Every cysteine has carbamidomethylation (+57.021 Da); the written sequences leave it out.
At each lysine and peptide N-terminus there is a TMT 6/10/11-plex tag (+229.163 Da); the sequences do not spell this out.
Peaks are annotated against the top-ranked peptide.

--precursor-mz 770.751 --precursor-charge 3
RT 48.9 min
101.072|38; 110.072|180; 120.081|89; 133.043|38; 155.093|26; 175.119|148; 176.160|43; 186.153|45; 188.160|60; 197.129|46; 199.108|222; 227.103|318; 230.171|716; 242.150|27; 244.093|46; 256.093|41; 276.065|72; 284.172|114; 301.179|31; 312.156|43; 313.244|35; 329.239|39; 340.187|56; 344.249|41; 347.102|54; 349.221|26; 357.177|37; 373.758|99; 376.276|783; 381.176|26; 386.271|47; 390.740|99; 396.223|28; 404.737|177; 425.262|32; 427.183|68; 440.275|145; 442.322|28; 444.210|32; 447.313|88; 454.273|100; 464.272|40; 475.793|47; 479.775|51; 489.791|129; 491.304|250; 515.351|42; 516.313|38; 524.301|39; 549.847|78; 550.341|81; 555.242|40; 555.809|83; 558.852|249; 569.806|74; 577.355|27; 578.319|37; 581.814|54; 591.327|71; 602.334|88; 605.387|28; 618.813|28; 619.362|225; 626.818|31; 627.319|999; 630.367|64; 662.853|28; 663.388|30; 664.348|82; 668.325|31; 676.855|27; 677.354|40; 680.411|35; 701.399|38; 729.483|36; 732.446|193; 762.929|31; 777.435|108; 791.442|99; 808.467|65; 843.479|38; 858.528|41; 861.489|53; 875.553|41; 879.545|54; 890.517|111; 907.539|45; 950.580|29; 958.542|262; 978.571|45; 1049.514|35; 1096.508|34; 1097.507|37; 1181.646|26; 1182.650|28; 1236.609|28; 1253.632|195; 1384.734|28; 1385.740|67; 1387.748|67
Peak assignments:
627.319 b(8)++
376.276 y(1)
230.171 whole tag
227.103 internal PE
958.542 y(6)
491.304 y(2)
619.362 y(3)
199.108 internal PE-CO
1253.632 b(8)
732.446 y(4)
404.737 b(4)++
489.791 b(6)++
890.517 b(5)-NH3
454.273 b(5)++
791.442 b(4)-NH3
120.081 F immonium
602.334 y(3)-NH3
569.806 b(7)++
276.065 internal CD
808.467 b(4)
340.187 internal PEL
879.545 a(5)
347.102 internal ACD
861.489 y(5)
479.775 y(6)++
386.271 b(1)
197.129 internal VP
244.093 internal QD
907.539 b(5)
978.571 b(6)
312.156 internal DVP
677.354 b(9)++ 13C
101.072 Q immonium
516.313 b(2)-NH3
133.043 C(cam) immonium
843.479 y(5)-H2O
357.177 internal LQD
680.411 b(3)
301.179 y(3)-H2O++
663.388 b(3)-NH3
950.580 a(6)
1236.609 b(8)-NH3
396.223 b(4)-NH3++
676.855 b(9)++
242.150 internal LQ
Candidates:
* RFFQVACDVPELQDK - 99%
Molecular formula: C98[13C]8H166N24[15N]2O29S; Backbone bonds with an ion: 13 of 14; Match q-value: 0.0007

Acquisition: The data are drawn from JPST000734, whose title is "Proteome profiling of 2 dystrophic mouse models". Sample organism: Mus musculus. Recorded for this sample: strain: C57BL/6 background; material: tibialis anterior muscle; health: mixed: healthy and Duchenne muscular dystrophy models; time: 16 weeks of age; multiplexed genotypes: wild type, mdx, mdx52 (3 mice each); fraction: IEF fraction 62. The digest was prepared with trypsin. The instrument was Q Exactive, and the fragmentation method was HCD.